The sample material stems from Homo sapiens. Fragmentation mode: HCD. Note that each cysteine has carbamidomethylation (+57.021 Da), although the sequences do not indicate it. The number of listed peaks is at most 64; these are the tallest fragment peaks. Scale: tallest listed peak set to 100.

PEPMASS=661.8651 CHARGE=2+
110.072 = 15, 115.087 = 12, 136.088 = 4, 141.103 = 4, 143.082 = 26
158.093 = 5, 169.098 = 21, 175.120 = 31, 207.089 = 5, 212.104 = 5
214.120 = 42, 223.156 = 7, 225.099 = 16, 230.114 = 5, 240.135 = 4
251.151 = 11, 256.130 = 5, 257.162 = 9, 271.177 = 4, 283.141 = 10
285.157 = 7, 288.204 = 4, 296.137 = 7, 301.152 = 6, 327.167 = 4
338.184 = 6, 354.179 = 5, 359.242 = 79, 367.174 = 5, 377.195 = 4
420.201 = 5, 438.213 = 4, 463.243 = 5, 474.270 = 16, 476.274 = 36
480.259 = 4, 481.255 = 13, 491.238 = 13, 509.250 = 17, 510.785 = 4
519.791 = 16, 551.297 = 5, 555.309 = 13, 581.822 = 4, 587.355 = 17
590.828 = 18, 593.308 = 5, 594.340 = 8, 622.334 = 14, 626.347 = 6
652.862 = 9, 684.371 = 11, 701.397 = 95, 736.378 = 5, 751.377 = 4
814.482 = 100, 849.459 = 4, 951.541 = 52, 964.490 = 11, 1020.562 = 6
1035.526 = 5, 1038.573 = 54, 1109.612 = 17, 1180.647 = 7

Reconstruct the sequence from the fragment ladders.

The uncharged mass of the precursor at m/z 661.8651 (2+) is 1321.716 Da.

y series | from C-terminus | start H2O + H+ (19.018):
y1 175.120: +156.102 = R
y2 288.204: +113.084 = L/I
y3 359.242: +71.038 = A
y4 474.270: +115.028 = D
y5 587.355: +113.085 = L/I
y6 701.397: +114.042 = N
y7 814.482: +113.085 = L/I
y8 951.541: +137.059 = H
y9 1038.573: +87.032 = S
y10 1109.612: +71.039 = A
y11 1180.647: +71.035 = A
MH+ minus the last y ion: 142.08 = possibly A + A

b fragments, read from the N-terminus, starting with one proton (1.007):
b2 143.082: +142.075 = possibly A + A
b3 214.120: +71.038 = A
b4 285.157: +71.037 = A
b6 509.250: +224.093 = a gap consistent with H + S
b7 622.334: +113.084 = L/I
b8 736.378: +114.044 = N
b9 849.459: +113.081 = L/I
b10 964.490: +115.031 = D
b11 1035.526: +71.036 = A
(MH+ - H2O) less the final b ion: 269.19 = a gap consistent with L/I + R

Partial sequence: [142.075]AASHLNLDALR. Leu and Ile weigh the same, so both are written L.

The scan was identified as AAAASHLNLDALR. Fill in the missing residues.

142.075 Da is AA, whose residues add up to 142.074.
The whole peptide comes to 1321.710 Da, against 1321.716 measured.

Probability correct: 0.99
Ion assignments: 175.120 = y1, 288.204 = y2, 359.242 = y3, 474.270 = y4, 587.355 = y5, 701.397 = y6, 814.482 = y7, 951.541 = y8, 476.274 = y8++, 1038.573 = y9, 519.791 = y9++, 1109.612 = y10, 555.309 = y10++, 1180.647 = y11, 590.828 = y11++, 626.347 = y12++, 143.082 = b2, 214.120 = b3, 285.157 = b4, 509.250 = b6, 622.334 = b7, 736.378 = b8, 849.459 = b9, 964.490 = b10, 1035.526 = b11, 158.093 = y1-NH3, 271.177 = y2-NH3, 684.371 = y6-NH3, 1020.562 = y9-H2O, 510.785 = y9-H2O++, 581.822 = y11-H2O++, 354.179 = b5-H2O, 491.238 = b6-H2O, 115.087 = a2, 257.162 = a4, 481.255 = a6, 594.340 = a7, 652.862 = prec-H2O++, 207.089 = int(SH-H2O), 212.104 = int(AAS-H2O), 223.156 = int(HL-CO), 225.099 = int(SH), 230.114 = int(AAS), 251.151 = int(HL), 296.137 = int(ASH), 301.152 = int(AAAS), 338.184 = int(SHL), 367.174 = int(AASH), 110.072 = H immonium